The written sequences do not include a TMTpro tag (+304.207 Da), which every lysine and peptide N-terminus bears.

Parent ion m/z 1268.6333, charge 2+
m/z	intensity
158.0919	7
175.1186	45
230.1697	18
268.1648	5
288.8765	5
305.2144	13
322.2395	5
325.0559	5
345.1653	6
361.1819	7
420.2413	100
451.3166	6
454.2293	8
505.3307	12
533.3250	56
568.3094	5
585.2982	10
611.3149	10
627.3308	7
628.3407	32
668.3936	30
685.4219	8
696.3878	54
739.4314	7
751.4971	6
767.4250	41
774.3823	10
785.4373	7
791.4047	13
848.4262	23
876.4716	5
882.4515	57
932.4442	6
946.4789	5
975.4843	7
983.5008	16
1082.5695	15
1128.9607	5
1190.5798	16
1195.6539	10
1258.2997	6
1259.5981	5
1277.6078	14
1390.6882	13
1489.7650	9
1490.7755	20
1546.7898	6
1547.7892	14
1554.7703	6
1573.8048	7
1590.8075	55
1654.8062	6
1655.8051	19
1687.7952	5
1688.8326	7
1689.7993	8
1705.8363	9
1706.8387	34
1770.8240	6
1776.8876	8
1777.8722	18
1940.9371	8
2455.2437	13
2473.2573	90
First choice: DLYAN[Deamidated]TVLSGGTTM[Oxidation]YPGIADR 50%; or DLYAN[Deamidated]TVLSGGTTM[Oxidation]YPGLADR 50%
Mass alone cannot separate the I and L versions.
Ion assignments (top candidate): y1-17 at 158.0919, y1 at 175.1186, int(PGI) at 268.1648, whole tag at 305.2144, y3 at 361.1819, b1 at 420.2413, int(PGIAD) at 454.2293, a2 at 505.3307, b2 at 533.3250, y6-17 at 611.3149, y6 at 628.3407, a3 at 668.3936, b3 at 696.3878, a4 at 739.4314, b4 at 767.4250, y7-17 at 774.3823, y7 at 791.4047, b5 at 882.4515, y9-64 at 975.4843, b6 at 983.5008, b7 at 1082.5695, y12-64 at 1190.5798, b8 at 1195.6539, y13-64 at 1277.6078, y14-64 at 1390.6882, y15-64 at 1489.7650, y16-64 at 1590.8075, y16 at 1654.8062, y17-64 at 1705.8363

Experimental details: Taxonomy: Mus musculus. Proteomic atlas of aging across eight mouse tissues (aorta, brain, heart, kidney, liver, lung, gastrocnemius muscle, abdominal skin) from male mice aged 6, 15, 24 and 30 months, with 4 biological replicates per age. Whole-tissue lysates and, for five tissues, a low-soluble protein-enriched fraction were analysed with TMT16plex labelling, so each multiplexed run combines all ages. Experimental condition: strain: C57BL/6J; genotype: wild type; mixed in run: ages 6, 15, 24 and 30 months. enzyme=trypsin. Which instrument? Orbitrap Fusion Lumos.